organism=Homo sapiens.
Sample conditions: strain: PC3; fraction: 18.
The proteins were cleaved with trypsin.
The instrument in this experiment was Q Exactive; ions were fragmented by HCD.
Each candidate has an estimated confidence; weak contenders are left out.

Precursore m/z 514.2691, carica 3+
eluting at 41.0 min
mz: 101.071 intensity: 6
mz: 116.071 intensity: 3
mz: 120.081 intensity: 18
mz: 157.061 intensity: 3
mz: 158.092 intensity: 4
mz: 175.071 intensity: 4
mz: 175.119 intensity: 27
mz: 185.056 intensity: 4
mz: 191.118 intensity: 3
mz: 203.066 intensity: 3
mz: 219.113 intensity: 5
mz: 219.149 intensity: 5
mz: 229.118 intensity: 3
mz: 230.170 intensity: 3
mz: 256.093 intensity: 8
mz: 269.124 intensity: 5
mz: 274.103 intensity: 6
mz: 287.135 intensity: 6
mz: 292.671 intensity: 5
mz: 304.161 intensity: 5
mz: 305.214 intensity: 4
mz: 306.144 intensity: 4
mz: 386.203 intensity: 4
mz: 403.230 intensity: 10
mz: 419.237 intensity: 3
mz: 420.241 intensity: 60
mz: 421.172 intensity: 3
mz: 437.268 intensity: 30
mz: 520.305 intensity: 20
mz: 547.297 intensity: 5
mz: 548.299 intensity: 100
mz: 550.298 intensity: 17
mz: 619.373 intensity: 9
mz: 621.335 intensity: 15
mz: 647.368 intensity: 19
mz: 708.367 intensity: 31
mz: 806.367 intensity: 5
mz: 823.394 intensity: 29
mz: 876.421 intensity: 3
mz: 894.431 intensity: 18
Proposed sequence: [TMTpro]-DQVAN[Deamidated]SAFVER
Confidence in the match: 0.99
PTMs: a TMTpro tag on the N-terminus and deamidation on N5 | Calculated mass: 1539.7854 Da | Precursor mass error: +0.1 ppm | Explained intensity: 88% | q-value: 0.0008 | From protein: Heat shock protein HSP 90-alpha (HSP90AA1, P07900) | Protein's organism: Homo sapiens | Measured neutral mass: 1539.785 Da | Residues whose order the peaks leave open: none
Peaks accounted for:
y1: 175.119
y2: 304.161
y3: 403.230
y4: 550.298
y5: 621.335
y6: 708.367
y7: 823.394
y8: 894.431
b1: 420.241
b2: 548.299
b3: 647.368
y1-NH3: 158.092
y2-NH3: 287.135
y3-NH3: 386.203
y7-NH3: 806.367
y8-H2O: 876.421
a2: 520.305
a3: 619.373
internal N[Deamidated]S-CO: 175.071
internal N[Deamidated]S-H2O: 185.056
internal AF-CO: 191.118
internal N[Deamidated]S: 203.066
internal AF: 219.113
internal VE: 229.118
internal AN[Deamidated]S-H2O: 256.093
internal AN[Deamidated]S: 274.103
internal SAF: 306.144
internal N[Deamidated]SAF: 421.172
imm(Q): 101.071
imm(F): 120.081
whole tag: 305.214